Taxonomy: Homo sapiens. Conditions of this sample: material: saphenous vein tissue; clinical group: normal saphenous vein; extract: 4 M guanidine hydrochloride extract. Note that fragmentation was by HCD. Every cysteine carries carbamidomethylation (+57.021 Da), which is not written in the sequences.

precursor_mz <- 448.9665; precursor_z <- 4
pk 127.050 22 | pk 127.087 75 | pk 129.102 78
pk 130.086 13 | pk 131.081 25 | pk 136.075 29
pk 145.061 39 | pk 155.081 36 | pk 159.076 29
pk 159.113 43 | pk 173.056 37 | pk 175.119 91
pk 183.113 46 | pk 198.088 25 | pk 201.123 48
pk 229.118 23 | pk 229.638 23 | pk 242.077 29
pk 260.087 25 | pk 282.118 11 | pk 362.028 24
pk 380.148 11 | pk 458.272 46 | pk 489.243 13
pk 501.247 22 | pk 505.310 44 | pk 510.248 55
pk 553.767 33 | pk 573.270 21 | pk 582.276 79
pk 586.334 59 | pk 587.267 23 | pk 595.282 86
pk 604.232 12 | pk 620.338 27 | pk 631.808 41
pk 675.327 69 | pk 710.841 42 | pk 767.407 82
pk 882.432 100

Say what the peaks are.
y1 = 175.119; y4 = 505.310; y5 = 620.338; y6 = 767.407; y7 = 882.432; y8²⁺ = 510.248; y9²⁺ = 553.767; y10²⁺ = 582.276; y11²⁺ = 631.808; y12²⁺ = 675.327; y13²⁺ = 710.841; b2 = 229.118; b12²⁺ = 587.267; y8-H2O²⁺ = 501.247; y10-H2O²⁺ = 573.270; a2 = 201.123; internal-GS-H2O = 127.050; internal-SA-CO = 131.081; internal-GS = 145.061; internal-SA = 159.076; internal-DG = 173.056; internal-DGS-H2O = 242.077; internal-DGS = 260.087; internal-GSH = 282.118

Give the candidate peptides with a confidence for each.
LDGSASVGSHN(deam)FDTTKR
Estimated confidence: confident, 99%
Alternatives: none close

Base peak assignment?
The signal at m/z 882.432 is annotated y7: the last 7 residues (NFDTTKR), charge 1+.